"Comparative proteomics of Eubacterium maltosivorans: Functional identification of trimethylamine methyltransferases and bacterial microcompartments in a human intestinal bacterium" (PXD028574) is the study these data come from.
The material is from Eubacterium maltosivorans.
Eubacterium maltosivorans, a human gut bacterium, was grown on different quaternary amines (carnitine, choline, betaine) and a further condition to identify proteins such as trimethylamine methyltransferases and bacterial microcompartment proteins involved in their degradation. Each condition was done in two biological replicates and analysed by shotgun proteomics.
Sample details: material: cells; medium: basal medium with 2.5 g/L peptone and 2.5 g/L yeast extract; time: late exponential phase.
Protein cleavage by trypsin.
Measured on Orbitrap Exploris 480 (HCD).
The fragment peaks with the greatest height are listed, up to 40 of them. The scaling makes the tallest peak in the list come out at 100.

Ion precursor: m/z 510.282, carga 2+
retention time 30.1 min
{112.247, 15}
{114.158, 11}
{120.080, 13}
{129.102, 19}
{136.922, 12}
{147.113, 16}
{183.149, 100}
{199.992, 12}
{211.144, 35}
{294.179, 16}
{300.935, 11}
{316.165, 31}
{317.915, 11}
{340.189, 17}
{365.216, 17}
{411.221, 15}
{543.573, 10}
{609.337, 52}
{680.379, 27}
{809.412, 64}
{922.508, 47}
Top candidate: PLEAPFAFK
P(correct): 99%
Modified residues: none; Formula: C51H74N10O12; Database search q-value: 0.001; Protein's organism: Eubacterium maltosivorans; Termini: one end was not made by the enzyme
Ions assigned:
| m/z | ion |
|---|---|
| 120.080 | F immonium |
| 129.102 | y1-H2O |
| 147.113 | y1 |
| 183.149 | a2 |
| 211.144 | b2 |
| 294.179 | y2 |
| 316.165 | APF internal |
| 340.189 | b3 |
| 365.216 | y3 |
| 411.221 | b4 |
| 609.337 | y5 |
| 680.379 | y6 |
| 809.412 | y7 |
| 922.508 | y8 |